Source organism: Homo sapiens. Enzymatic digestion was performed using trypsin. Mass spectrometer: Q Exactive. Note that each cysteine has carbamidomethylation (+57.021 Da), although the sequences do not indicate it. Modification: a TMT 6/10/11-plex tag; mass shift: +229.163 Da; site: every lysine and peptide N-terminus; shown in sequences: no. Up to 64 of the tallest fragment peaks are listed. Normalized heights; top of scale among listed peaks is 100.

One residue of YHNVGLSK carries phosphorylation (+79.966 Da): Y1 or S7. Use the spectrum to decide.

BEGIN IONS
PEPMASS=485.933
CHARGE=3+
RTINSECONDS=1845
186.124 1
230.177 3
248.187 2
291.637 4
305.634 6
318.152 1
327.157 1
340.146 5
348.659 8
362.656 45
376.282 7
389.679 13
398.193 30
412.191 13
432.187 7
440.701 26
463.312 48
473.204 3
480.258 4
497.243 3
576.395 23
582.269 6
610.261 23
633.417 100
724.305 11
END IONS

site: Y1 | peptide: Y(ph)HNVGLSK. Evidence: b3^2 at 362.656, y2 at 463.312 and y4 at 633.417. Fits Y1. Does not fit S7.

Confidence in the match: secure
Matched peaks:
y1	376.282
y2	463.312
y3	576.395
y4	633.417
b1	473.204
b2	610.261
b2^2	305.634
b3	724.305
b3^2	362.656
b4^2	412.191
b5^2	440.701
b6^2	497.243
b5-NH3^2	432.187
a2	582.269
parent-NH3^3	480.258